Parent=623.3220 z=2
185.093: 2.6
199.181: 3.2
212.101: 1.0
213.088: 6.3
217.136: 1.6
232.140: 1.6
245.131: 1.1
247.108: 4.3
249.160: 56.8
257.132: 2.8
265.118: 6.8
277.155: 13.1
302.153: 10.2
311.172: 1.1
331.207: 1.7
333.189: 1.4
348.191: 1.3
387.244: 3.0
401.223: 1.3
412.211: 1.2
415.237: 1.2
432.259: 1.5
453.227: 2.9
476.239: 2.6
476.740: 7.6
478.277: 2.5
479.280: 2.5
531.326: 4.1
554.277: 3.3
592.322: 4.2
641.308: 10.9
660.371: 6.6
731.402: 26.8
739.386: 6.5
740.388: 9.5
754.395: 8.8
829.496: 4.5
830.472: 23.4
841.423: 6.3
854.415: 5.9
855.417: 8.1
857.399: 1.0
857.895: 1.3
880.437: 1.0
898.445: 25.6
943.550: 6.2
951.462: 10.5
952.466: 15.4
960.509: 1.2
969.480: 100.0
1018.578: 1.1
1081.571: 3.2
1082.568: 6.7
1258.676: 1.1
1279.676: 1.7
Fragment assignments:
453.227  y3
554.277  y4
641.308  y5
754.395  y6
841.423  y7
898.445  y8
969.480  y9
1082.568  y10
277.155  b2
348.191  b3
412.211  y7-H2O 2+
880.437  y8-H2O
951.462  y9-H2O
952.466  y9-NH3
476.239  y9-H2O 2+
249.160  a2
Proposed peptide: YIAGSLSTMFR
Reliability: 99%
PTMs: none
Backbone bonds with an ion: 8 of 10
Protein: Histone acetyltransferase type B catalytic subunit (HAT1, O14929)
Residues: 78-88
Species: Homo sapiens
Precursor neutral mass: 1244.629 Da
Residues whose order the peaks leave open: M9-R11

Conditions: Source organism: Homo sapiens. A methods benchmark asking whether a fast online 2D SCX-RP UHPLC-MS/MS workflow can match or beat long-gradient 1D RP UHPLC-MS/MS for proteome coverage, given total analysis time and sample amount. A human cell lysate digest was analysed by 1D runs with gradients from 45 to 600 min in triplicate, and by 2D runs with short or long gradients over SCX salt-step fractions. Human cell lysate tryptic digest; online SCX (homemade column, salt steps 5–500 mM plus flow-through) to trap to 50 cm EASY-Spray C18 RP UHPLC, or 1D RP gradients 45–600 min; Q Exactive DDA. Sample conditions: run type: fraction series; material: cell lysate tryptic digest; method: 2D SCX-RP UHPLC-MS/MS, short gradients; fraction: SCX 20 mM salt step. Peptide fragmentation: HCD.